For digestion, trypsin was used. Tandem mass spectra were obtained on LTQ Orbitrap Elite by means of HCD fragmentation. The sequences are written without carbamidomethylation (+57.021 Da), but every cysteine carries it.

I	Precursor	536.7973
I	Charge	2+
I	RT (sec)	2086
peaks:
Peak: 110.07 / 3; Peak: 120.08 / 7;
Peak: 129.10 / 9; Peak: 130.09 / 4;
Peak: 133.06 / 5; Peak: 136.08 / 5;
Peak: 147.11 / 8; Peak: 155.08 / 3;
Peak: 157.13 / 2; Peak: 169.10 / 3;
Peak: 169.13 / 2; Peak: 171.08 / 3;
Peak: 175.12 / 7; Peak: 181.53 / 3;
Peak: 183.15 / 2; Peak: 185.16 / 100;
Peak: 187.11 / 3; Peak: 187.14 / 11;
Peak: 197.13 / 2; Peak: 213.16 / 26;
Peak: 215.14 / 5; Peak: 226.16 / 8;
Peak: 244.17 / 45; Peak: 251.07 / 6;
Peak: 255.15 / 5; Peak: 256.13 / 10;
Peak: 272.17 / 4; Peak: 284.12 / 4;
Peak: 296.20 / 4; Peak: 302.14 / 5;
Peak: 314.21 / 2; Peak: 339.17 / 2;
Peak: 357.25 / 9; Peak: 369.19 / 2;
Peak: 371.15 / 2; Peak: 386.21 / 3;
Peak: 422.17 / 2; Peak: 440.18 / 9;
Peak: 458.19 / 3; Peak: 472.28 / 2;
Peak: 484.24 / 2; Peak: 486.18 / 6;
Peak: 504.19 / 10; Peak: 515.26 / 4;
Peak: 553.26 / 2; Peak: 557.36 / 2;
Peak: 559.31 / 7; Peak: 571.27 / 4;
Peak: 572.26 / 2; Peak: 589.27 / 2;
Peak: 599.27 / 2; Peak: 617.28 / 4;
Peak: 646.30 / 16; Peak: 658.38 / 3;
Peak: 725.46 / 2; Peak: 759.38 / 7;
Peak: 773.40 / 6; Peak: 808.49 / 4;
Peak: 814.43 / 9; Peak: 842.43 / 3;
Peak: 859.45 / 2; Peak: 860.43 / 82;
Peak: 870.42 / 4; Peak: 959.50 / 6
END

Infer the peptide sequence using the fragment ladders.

A precursor at m/z 536.7973 with charge 2+ means a neutral mass of 1071.580 Da.

From the C-terminus, the y series, with water plus one proton (19.018) as its origin:
y1 147.11: +128.09 = K
y2 244.17: +97.06 = P
y3 357.25: +113.08 = L/I
y4 472.28: +115.03 = D
y5 559.31: +87.03 = S
y6 658.38: +99.07 = V
y7 773.40: +115.02 = maybe D
y8 860.43: +87.03 = S
y9 959.50: +99.07 = V
The gap from the last y ion to the whole peptide (MH+) is 113.09, which corresponds to L/I

From these steps alone: LVS[gap 115.02]VSDLPK. Each L may be isoleucine.

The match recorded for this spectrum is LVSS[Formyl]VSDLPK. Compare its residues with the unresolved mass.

115.02 = S[Formyl] (calculated 115.027)
Peptide mass: 1071.581 Da (calculated).

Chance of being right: 90%
Peak annotations: [(147.11, "y1+"), (244.17, "y2+"), (357.25, "y3+"), (472.28, "y4+"), (559.31, "y5+"), (658.38, "y6+"), (773.40, "y7+"), (860.43, "y8+"), (959.50, "y9+"), (213.16, "b2+"), (129.10, "y1-H2O+"), (130.09, "y1-NH3+"), (226.16, "y2-H2O+"), (842.43, "y8-H2O+"), (185.16, "a2+"), (169.10, "internal VS-H2O"), (187.11, "internal VS"), (284.12, "internal VSS[Formyl]-H2O"), (302.14, "internal VSS[Formyl]")]